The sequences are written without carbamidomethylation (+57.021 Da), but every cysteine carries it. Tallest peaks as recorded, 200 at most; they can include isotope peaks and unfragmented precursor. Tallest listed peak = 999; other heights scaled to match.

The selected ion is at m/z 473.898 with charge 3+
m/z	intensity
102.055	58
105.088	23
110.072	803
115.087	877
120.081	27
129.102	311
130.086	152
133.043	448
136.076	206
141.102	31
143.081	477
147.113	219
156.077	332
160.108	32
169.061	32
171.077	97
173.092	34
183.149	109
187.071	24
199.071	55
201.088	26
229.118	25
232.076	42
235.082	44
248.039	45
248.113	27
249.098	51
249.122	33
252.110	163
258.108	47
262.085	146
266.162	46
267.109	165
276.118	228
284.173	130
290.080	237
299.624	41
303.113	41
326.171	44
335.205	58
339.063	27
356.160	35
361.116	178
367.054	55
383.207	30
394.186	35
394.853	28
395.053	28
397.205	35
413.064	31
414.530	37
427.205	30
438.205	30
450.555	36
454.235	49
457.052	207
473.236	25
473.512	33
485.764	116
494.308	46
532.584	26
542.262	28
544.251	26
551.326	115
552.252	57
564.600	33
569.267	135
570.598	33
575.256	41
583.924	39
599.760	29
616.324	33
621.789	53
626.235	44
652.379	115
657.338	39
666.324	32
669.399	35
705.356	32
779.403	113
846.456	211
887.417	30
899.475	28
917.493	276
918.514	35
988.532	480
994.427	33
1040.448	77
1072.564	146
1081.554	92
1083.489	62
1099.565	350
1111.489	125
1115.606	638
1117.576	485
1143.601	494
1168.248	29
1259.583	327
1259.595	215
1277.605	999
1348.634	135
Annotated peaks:
147.113  y1 +K
284.173  y2 +H
494.308  y4 +PL
551.326  y5 +G
652.379  y6 +T
846.456  y8 +GH
917.493  y9 +A
988.532  y10 +A
1117.576  y11 +E
1277.605  y12 +C
1348.634  y13 +A
143.081  b2 +AA
303.113  b3 +C
129.102  y1-H2O
130.086  y1-NH3
266.162  y2-H2O
899.475  y9-H2O
485.764  y10-H2O^2+
1099.565  y11-H2O
1259.595  y12-H2O
115.087  a2
173.092  internal EA-CO
201.088  internal EA
232.076  internal AC
262.085  internal CE-CO
290.080  internal CE
361.116  internal ACE
102.055  immonium E
110.072  immonium H
133.043  immonium C(cam)
Suggested sequence: AACEAAGHTGPLHK
ID confidence: firm, 99%
PTMs: only the fixed ones | Share of listed intensity explained: 58% | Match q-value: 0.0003 | Precursor neutral mass: 1418.672 Da

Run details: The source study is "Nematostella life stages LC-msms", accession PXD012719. Source organism: Nematostella vectensis. Digestion of the proteins employed trypsin. Instrument | Q Exactive. The peak lists were processed by MaxQuant, which moves fragments of known charge to their 1+ m/z.